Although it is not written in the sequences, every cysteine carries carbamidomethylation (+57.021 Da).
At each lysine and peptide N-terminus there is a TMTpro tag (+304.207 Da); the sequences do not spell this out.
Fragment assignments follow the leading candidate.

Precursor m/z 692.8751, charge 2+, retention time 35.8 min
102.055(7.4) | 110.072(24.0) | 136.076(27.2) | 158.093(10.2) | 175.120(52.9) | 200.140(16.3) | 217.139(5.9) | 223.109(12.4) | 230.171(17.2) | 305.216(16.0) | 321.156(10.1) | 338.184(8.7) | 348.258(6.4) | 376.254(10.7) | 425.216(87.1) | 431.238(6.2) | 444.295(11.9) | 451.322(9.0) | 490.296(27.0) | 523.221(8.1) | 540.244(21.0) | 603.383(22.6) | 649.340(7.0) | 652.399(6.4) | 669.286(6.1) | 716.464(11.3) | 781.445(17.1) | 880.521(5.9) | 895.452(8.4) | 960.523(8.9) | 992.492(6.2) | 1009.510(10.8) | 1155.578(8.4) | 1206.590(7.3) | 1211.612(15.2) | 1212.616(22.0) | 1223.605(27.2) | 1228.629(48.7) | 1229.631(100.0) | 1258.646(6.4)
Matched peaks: 175.12 y1, 338.18 y2, 425.22 y3, 540.24 y4, 669.29 y5, 895.45 y7, 1009.51 y8, 376.25 b1, 490.30 b2, 603.38 b3, 716.46 b4, 158.09 y1-NH3, 321.16 y2-NH3, 523.22 y4-NH3, 348.26 a1, 102.06 Imm-E, 136.08 Imm-Y, 305.22 whole tag
Leading candidate: ANILEDSYR
Certainty: 0.99
Elemental formula: C54[13C]7H98N14[15N]2O20; Calculated monoisotopic mass: 1383.7319 Da; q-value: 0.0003; Order not fixed by the main ion series: none

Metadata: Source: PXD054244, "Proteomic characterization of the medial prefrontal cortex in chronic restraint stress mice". Species: Mus musculus. Experimental condition: material: medial prefrontal cortex. The digest was prepared with trypsin. Instrument | Orbitrap Fusion Lumos.